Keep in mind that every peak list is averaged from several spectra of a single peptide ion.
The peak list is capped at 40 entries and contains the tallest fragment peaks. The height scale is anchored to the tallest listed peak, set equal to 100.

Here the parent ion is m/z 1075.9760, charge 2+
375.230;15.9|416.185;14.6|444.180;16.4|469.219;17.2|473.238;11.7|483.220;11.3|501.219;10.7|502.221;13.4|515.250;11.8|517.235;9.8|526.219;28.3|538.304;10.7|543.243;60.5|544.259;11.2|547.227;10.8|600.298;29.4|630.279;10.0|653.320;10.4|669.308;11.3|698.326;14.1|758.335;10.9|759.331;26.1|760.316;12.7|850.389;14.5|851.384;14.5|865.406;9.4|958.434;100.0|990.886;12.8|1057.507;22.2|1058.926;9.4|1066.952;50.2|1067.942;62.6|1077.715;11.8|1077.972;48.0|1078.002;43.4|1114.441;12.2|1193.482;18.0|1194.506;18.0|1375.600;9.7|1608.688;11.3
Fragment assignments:
- 375.23: y3 +LSR
- 538.30: y4 +Y
- 698.33: y5 +C[Carbamidomethyl]
- 958.43: y7 +PY
- 1057.51: y8 +V
- 1608.69: y13
- 444.18: b4
- 543.24: b5 +V
- 630.28: b6 +S
- 1193.48: b11
- 526.22: b5-NH3
- 759.33: b7-H2O
- 760.32: b7-NH3
- 416.19: a4
- 515.25: a5
- 1066.95: p-H2O²⁺
Proposed peptide: SNQNVSFDSDVPYC[Carbamidomethyl]YLSR (strong, 90%)
Elemental formula: C92H135N25O33S
Matched intensity: 50%
Order not shown by the fragments: S1-N4, F7-D10, P12-Y13, L16-R18

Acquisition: Source species: Zea mays. Precursors were fragmented using CID.